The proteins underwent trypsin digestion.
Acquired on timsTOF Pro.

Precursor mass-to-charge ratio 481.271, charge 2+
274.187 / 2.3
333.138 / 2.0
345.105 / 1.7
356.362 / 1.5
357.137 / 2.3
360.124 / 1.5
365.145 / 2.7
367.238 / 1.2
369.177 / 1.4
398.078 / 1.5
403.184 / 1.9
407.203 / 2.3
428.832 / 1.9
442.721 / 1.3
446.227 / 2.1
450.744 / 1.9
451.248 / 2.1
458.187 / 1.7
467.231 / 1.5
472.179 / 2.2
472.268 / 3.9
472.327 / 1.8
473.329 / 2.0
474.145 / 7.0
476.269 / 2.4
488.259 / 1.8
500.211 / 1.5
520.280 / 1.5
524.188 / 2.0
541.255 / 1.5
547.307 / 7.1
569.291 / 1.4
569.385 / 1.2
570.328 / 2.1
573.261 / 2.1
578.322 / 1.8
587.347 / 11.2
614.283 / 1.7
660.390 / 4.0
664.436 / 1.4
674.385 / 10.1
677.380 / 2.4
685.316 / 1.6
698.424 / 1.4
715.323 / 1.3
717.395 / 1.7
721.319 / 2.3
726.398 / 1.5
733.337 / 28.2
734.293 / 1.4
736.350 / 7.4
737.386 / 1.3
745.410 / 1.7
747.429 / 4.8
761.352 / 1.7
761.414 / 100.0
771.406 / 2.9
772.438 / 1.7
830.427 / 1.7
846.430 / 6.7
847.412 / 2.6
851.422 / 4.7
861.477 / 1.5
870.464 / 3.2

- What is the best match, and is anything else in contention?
  1. TVSSDAIIR (confidence 95%)

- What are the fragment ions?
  {"472.27": "precursor-18^2+", "472.33": "y4", "570.33": "y5-17", "587.35": "y5", "674.39": "y6", "761.41": "y7"}